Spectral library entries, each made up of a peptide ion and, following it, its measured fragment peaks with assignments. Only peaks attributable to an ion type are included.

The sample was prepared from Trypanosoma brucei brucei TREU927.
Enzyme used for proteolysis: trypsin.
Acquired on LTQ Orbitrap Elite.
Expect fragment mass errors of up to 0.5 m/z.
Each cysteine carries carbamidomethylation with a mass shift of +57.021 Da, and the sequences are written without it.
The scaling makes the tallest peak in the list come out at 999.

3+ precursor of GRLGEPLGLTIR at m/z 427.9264
288.2 | 36 (y2)
305.6 | 148 (b6++)
362.3 | 999 (b7++)
385.5 | 221 (y7++)
389.2 | 182 (y3)
390.8 | 210 (b8++)
409.2 | 862 (y11+++)
447.3 | 228 (b9++)
502.3 | 92 (y4)
513.4 | 102 (b5)
514.2 | 26 (b5 isotope)
559.3 | 451 (y5)
560.3 | 150 (y5 isotope)
672.5 | 26 (y6)
723.5 | 59 (b7)
Probability: 99%

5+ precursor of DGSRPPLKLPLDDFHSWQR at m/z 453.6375
430.8 | 448 (b12+++ or y6++)
545.9 | 999 (y8++)
585.0 | 451 (y14+++)
651.1 | 200 (y10++)
Probability: 85%

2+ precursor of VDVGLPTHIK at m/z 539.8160
187.2 | 32 (a2)
215.2 | 61 (b2)
260.1 | 29 (y2)
314.2 | 52 (b3)
397.2 | 44 (y3)
432.9 | 908 (y8++)
456.4 | 121 (a5)
466.3 | 39 (b5-H2O)
484.3 | 346 (b5)
485.4 | 75 (b5 isotope)
490.3 | 250 (y9++)
498.1 | 190 (y4)
595.4 | 999 (y5)
596.5 | 307 (y5 isotope)
708.4 | 66 (y6)
765.5 | 560 (y7)
766.5 | 92 (y7 isotope)
819.5 | 45 (b8)
864.7 | 138 (y8)
865.8 | 45 (y8 isotope)
979.7 | 21 (y9)
Probability: 99%